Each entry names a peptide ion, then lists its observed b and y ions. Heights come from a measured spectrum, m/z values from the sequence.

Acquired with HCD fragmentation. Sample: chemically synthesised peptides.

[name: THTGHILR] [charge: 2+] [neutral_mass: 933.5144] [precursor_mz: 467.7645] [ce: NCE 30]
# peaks
175.119|20 "y1"
239.114|69 "b2"
340.162|6 "b3"
417.241|29 "y7^2"
538.346|4 "y4"
595.367|38 "y5"
696.415|100 "y6"
//

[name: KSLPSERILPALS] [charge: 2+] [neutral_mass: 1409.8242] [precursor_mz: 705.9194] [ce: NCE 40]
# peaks
106.050|2 "y1"
216.134|12 "b2"
219.134|11 "y2"
290.171|1 "y3"
329.218|12 "b3"
387.224|11 "y4"
399.727|5 "b7^2"
456.269|2 "b8^2"
500.308|3 "y5"
512.811|5 "b9^2"
561.338|2 "b10^2"
596.856|4 "b11^2"
642.346|2 "b6"
769.493|8 "y7"
798.447|10 "b7"
898.536|3 "y8"
911.531|5 "b8"
985.568|8 "y9"
1024.615|9 "b9"
1082.620|100 "y10"
1192.705|7 "b11"
1195.704|13 "y11"
1282.737|21 "y12"
//

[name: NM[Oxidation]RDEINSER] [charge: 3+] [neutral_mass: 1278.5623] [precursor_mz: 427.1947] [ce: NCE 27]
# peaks
175.119|9 "y1"
196.100|2 "y3^2"
253.122|3 "y4^2"
262.086|2 "b2"
267.110|2 "b4^2"
304.162|5 "y2"
309.664|2 "y5^2"
331.632|13 "b5^2"
388.174|2 "b6^2"
391.194|35 "y3"
418.187|1 "b3"
445.195|1 "b7^2"
505.237|100 "y4"
509.749|15 "y8^2"
533.214|3 "b4"
583.267|12 "y9^2"
618.321|8 "y5"
662.256|44 "b5"
747.363|2 "y6"
775.340|7 "b6"
862.390|1 "y7"
//

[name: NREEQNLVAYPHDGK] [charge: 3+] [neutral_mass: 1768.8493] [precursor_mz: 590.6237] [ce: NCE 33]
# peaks
147.113|2 "y1"
204.134|7 "y2"
228.614|1 "y4^2"
265.122|1 "b4^2"
271.151|4 "b2"
277.140|7 "y5^2"
319.161|14 "y3"
329.151|8 "b5^2"
358.672|5 "y6^2"
386.173|32 "b6^2"
394.190|2 "y7^2"
400.194|4 "b3"
442.715|28 "b7^2"
443.725|4 "y8^2"
456.220|20 "y4"
492.249|3 "b8^2"
500.267|1 "y9^2"
527.767|1 "b9^2"
529.237|14 "b4"
553.273|100 "y5"
657.295|27 "b5"
716.336|20 "y6"
771.338|90 "b6"
783.868|1 "b13^2"
787.373|65 "y7"
884.422|41 "b7"
886.442|33 "y8"
983.490|5 "b8"
999.526|2 "y9"
1054.528|7 "b9"
1113.569|1 "y10"
1217.591|2 "b10"
//

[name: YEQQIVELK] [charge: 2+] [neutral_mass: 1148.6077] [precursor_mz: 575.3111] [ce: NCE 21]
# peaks
147.113|13 "y1"
260.197|23 "y2"
293.113|70 "b2"
389.239|34 "y3"
421.172|18 "b3"
429.258|40 "y7^2"
488.308|31 "y4"
493.779|9 "y8^2"
549.230|14 "b4"
601.392|22 "y5"
662.314|17 "b5"
729.451|37 "y6"
761.383|16 "b6"
857.509|100 "y7"
890.425|10 "b7"
986.552|15 "y8"
1003.509|9 "b8"
//

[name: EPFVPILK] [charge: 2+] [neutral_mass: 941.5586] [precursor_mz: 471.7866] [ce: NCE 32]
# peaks
147.113|9 "y1"
227.103|1 "b2"
235.670|2 "y4^2"
260.197|35 "y2"
285.205|1 "y5^2"
358.739|1 "y6^2"
373.281|5 "y3"
374.171|1 "b3"
407.265|6 "y7^2"
470.334|100 "y4"
473.239|1 "b4"
569.402|9 "y5"
683.376|1 "b6"
716.471|11 "y6"
813.523|1 "y7"
//

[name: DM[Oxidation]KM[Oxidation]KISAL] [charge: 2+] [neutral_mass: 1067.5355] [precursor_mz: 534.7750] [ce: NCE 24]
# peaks
132.102|8 "y1"
203.139|11 "y2"
263.070|17 "b2"
290.171|15 "y3"
390.193|5 "b6^2"
391.165|6 "b3"
403.255|3 "y4"
403.744|10 "y7^2"
433.709|16 "b7^2"
469.228|62 "b8^2"
477.262|100 "y8^2"
531.350|7 "y5"
538.200|3 "b4"
666.295|6 "b5"
678.385|12 "y6"
779.379|20 "b6"
806.480|18 "y7"
866.411|7 "b7"
937.448|4 "b8"
//

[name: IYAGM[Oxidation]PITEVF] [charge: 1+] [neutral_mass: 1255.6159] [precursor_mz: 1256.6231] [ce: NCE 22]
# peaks
265.155|1 "y2"
405.213|1 "b4"
495.245|1 "y4"
552.249|19 "b5"
649.301|7 "b6"
705.382|85 "y6"
762.385|46 "b7"
852.417|5 "y7"
863.433|19 "b8"
909.439|8 "y8"
980.476|12 "y9"
992.476|55 "b9"
1091.544|100 "b10"
1143.539|2 "y10"
//

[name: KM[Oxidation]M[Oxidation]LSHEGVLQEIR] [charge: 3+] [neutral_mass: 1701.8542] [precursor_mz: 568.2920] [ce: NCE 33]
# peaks
175.119|27 "y1"
273.156|2 "y4^2"
276.138|4 "b2"
288.203|77 "y2"
312.148|1 "b5^2"
329.698|9 "y5^2"
379.232|1 "y6^2"
380.678|37 "b6^2"
417.246|25 "y3"
423.173|2 "b3"
445.199|34 "b7^2"
472.264|6 "y8^2"
473.710|49 "b8^2"
523.244|27 "b9^2"
536.257|5 "b4"
540.793|24 "y9^2"
545.304|69 "y4"
579.786|8 "b10^2"
584.309|12 "y10^2"
623.289|13 "b5"
640.852|6 "y11^2"
643.815|5 "b11^2"
658.388|95 "y5"
708.336|7 "b12^2"
714.369|14 "y12^2"
757.457|19 "y6"
760.348|7 "b6"
787.887|10 "y13^2"
814.478|100 "y7"
889.391|1 "b7"
943.521|44 "y8"
946.412|1 "b8"
1045.480|1 "b9"
1080.580|5 "y9"
1158.565|1 "b10"
1167.612|5 "y10"
1280.696|1 "y11"
//

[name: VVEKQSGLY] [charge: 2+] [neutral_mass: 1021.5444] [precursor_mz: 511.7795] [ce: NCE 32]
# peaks
182.081|100 "y1"
199.144|44 "b2"
295.165|12 "y2"
328.187|4 "b3"
364.701|4 "b7^2"
439.219|2 "y4"
456.282|3 "b4"
462.245|3 "y8^2"
567.277|11 "y5"
584.340|7 "b5"
671.372|4 "b6"
695.372|28 "y6"
728.394|40 "b7"
824.415|87 "y7"
841.478|21 "b8"
923.483|26 "y8"
//

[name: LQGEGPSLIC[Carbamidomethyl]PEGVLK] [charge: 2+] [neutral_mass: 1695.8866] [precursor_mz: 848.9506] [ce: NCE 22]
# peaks
147.113|12 "y1"
242.150|47 "b2"
260.197|18 "y2"
299.171|12 "b3"
416.287|10 "y4"
428.214|37 "b4"
485.235|15 "b5"
606.836|5 "y11^2"
635.347|8 "y12^2"
642.382|40 "y6"
728.379|100 "y14^2"
782.404|21 "b8"
792.409|19 "y15^2"
802.413|77 "y7"
895.488|48 "b9"
915.497|51 "y8"
1028.581|12 "y9"
1055.519|25 "b10"
1115.613|3 "y10"
1212.666|42 "y11"
1269.687|54 "y12"
1437.704|11 "b14"
1455.751|28 "y14"
//

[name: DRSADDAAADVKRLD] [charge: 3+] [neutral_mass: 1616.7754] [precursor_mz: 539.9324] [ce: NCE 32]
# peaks
134.045|3 "y1"
247.129|2 "y2"
266.166|5 "y4^2"
272.135|3 "b2"
273.119|2 "b5^2"
315.700|77 "y5^2"
330.633|13 "b6^2"
359.167|1 "b3"
366.151|26 "b7^2"
373.214|29 "y6^2"
401.670|20 "b8^2"
403.230|20 "y3"
408.732|48 "y7^2"
430.204|5 "b4"
437.188|4 "b9^2"
444.251|28 "y8^2"
479.769|24 "y9^2"
494.702|3 "b10^2"
531.325|65 "y4"
537.283|8 "y10^2"
545.231|25 "b5"
594.796|2 "y11^2"
630.393|42 "y5"
660.258|94 "b6"
673.831|7 "y13^2"
686.334|2 "b13^2"
731.295|100 "b7"
745.420|75 "y6"
802.333|57 "b8"
816.457|56 "y7"
873.370|12 "b9"
887.495|17 "y8"
958.532|1 "y9"
988.397|32 "b10"
1087.465|2 "b11"
//

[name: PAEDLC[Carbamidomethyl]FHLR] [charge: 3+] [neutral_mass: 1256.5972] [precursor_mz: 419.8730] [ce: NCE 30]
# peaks
169.097|25 "b2"
175.119|39 "y1"
213.135|12 "y3^2"
286.669|7 "y4^2"
288.203|47 "y2"
298.140|13 "b3"
366.684|26 "y5^2"
413.167|36 "b4"
423.226|26 "y6^2"
425.262|76 "y3"
480.740|22 "y7^2"
526.251|12 "b5"
545.261|18 "y8^2"
572.330|93 "y4"
580.779|29 "y9^2"
686.281|3 "b6"
732.361|100 "y5"
845.445|30 "y6"
960.472|50 "y7"
1089.515|4 "y8"
//